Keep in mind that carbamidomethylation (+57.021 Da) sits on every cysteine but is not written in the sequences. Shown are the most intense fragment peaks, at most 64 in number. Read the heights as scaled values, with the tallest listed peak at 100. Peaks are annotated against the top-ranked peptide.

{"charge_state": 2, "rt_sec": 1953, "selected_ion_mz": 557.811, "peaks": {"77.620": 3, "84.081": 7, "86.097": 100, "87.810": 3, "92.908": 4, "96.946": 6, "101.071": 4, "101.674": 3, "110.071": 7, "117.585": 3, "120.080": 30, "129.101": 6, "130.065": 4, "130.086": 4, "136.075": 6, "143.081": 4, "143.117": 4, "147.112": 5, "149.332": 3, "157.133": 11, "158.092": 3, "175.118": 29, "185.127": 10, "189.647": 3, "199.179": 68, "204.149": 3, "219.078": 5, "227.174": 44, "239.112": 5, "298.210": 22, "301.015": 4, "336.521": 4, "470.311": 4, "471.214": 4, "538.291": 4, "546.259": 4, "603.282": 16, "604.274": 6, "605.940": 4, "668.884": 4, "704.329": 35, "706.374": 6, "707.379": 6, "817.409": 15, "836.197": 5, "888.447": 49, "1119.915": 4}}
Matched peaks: 86.097 -> imm. L/I; 199.179 -> a2; 888.447 -> y9; 227.174 -> b2; 704.329 -> y7; 175.118 -> y1; 298.210 -> b3; 603.282 -> y6; 817.409 -> y8; 157.133 -> internal-IA-CO; 185.127 -> internal-IA; 546.259 -> y5; 101.071 -> imm. Q; 158.092 -> y1-NH3
Best candidate: IIAITGAQGDR, probability 99%
Modifications: none
Monoisotopic mass: 1113.6142 Da
Explained intensity: 70%
Cleavages seen: 6 of 10
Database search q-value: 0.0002
Protein: Response regulator, CheY like (NITMOv2_2436, A0A0K2GDA1)
Location: 76-86

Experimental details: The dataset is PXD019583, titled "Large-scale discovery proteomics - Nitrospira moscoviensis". The sample derives from Nitrospira moscoviensis. Recorded for this sample: run type: fraction series; strain: M-1; genome: NZ_CP011801.1; material: cells; medium: NOB mineral salts medium with nitrite; setting: membrane bioreactor, steady state; extract: soluble protein fraction, high pH reversed-phase fractionated; fraction: high pH fraction 5. The proteins had been digested by trypsin. Which instrument? Q Exactive.